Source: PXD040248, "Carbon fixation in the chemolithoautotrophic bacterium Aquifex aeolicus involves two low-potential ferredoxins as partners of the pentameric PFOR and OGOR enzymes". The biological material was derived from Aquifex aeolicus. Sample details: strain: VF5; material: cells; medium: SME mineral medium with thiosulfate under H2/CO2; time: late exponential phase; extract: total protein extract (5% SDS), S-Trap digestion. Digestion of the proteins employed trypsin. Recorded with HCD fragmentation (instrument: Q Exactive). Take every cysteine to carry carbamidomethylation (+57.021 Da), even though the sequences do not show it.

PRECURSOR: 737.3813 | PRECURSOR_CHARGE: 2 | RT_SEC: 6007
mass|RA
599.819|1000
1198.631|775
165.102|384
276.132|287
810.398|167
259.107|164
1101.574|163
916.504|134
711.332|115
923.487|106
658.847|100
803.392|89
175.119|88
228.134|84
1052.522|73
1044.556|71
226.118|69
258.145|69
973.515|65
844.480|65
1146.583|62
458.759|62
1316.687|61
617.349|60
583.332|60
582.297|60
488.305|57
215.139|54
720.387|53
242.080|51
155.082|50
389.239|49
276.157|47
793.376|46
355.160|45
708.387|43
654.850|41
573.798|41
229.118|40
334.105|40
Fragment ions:
155.082,int(PG)
226.118,int(QP)
228.134,int(NL)
229.118,int(EV)
258.145,y2-H2O
259.107,b2-NH3
276.132,b2
276.157,y2
355.160,int(PGAE)
389.239,y3
488.305,y4
599.819,y11++
617.349,y5
654.850,y12-H2O++
844.480,y7
973.515,y8
1044.556,y9
1101.574,y10
1198.631,b11
Proposed peptide: FQPGAENLEVIEK, very strong
Molecular formula: C66H104N16O22; Source protein: CoA-binding domain-containing protein (aq_1869, O67717); Location: 105-117; Specificity: one end was not made by the enzyme